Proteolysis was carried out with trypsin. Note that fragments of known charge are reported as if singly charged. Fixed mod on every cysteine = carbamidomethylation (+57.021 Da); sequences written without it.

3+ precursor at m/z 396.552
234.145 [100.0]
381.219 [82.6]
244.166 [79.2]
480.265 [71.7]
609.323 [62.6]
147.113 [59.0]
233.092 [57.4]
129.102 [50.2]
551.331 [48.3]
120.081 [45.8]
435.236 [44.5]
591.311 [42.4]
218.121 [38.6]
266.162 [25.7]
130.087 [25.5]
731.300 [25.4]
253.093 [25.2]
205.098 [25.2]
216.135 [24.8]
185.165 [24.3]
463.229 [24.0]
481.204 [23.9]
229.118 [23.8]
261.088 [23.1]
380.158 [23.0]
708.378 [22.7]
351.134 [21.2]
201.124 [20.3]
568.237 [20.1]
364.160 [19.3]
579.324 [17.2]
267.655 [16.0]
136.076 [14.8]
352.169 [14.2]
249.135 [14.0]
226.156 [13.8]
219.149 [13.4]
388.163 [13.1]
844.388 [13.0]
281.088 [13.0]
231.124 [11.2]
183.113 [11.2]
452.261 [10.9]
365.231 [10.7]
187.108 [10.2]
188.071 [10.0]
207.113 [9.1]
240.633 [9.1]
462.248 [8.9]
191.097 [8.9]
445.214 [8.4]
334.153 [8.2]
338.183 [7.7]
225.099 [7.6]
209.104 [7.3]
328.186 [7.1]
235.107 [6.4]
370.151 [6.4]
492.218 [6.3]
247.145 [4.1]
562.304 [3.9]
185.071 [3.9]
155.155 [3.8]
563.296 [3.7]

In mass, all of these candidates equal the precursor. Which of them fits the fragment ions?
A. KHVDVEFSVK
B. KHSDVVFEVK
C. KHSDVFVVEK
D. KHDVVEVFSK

Pick D, KHDVVEVFSK. Matched b and y ion counts: 8 for A, 2 for B, 2 for C and 10 for D.

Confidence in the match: confident, 99%
Fragment assignments: 147.113 [y1], 234.145 [y2], 381.219 [y3], 609.323 [y5], 266.162 [b2], 191.097 [b3 2+], 480.265 [b4], 240.633 [b4 2+], 579.324 [b5], 708.378 [b6], 129.102 [y1-H2O], 130.087 [y1-NH3], 216.135 [y2-H2O], 591.311 [y5-H2O], 249.135 [b2-NH3], 364.160 [b3-NH3], 462.248 [b4-H2O], 463.229 [b4-NH3], 562.304 [b5-NH3], 452.261 [a4], 551.331 [a5], 201.124 [int(VE-CO)], 207.113 [int(FS-CO)], 219.149 [int(VF-CO)], 225.099 [int(HD-CO)], 229.118 [int(VE)], 235.107 [int(FS)], 247.145 [int(VF)], 253.093 [int(HD)], 328.186 [int(VVE)], 120.081 [Imm-F]